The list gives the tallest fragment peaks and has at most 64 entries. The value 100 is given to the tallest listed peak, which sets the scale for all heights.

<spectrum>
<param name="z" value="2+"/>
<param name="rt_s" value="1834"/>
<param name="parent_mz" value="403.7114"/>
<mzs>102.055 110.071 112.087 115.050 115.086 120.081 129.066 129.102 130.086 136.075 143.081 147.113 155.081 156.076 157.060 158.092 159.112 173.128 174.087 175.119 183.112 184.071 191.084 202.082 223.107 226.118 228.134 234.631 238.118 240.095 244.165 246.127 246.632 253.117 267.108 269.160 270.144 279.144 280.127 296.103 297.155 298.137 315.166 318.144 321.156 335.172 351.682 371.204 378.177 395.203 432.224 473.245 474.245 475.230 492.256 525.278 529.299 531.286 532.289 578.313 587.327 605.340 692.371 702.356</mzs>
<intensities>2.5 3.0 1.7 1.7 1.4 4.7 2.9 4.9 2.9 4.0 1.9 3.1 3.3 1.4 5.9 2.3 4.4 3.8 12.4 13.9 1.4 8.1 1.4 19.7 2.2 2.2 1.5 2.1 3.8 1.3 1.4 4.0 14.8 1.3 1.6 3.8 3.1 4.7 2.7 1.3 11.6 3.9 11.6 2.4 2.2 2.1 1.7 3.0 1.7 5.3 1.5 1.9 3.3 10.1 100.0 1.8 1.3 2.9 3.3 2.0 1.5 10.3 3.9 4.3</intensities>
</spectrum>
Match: NSIPGYR
Posterior probability: 0.99
Other contenders: none
Taxon: Marchantia polymorpha
Residues whose order the peaks leave open: G5-Y6
Assignments: 112.09 (immonium R-NH3); 136.08 (immonium Y); 155.08 (int. PG); 158.09 (y1-NH3); 174.09 (a2); 175.12 (y1); 184.07 (b2-H2O); 202.08 (b2); 238.12 (y4-NH3^2); 246.63 (y4^2); 297.16 (b3-H2O); 298.14 (b3-NH3); 315.17 (b3); 318.14 (int. PGY); 321.16 (y2-NH3); 378.18 (y3-NH3); 395.20 (y3); 474.25 (y4-H2O); 475.23 (y4-NH3); 492.26 (y4); 605.34 (y5); 692.37 (y6)

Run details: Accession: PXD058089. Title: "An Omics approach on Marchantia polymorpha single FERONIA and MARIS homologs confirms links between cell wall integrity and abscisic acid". Sample organism: Marchantia polymorpha. Sample conditions: run type: fraction series; material: thallus with rhizoids; pooled conditions: Tak-1, Tak-2, Mpfer-1, Mpmri-1; extract: strong cation exchange fractionation; fraction: SCX fraction 8. Digestion of the proteins employed trypsin. The instrument in this experiment was Q Exactive Plus; ions were fragmented by HCD.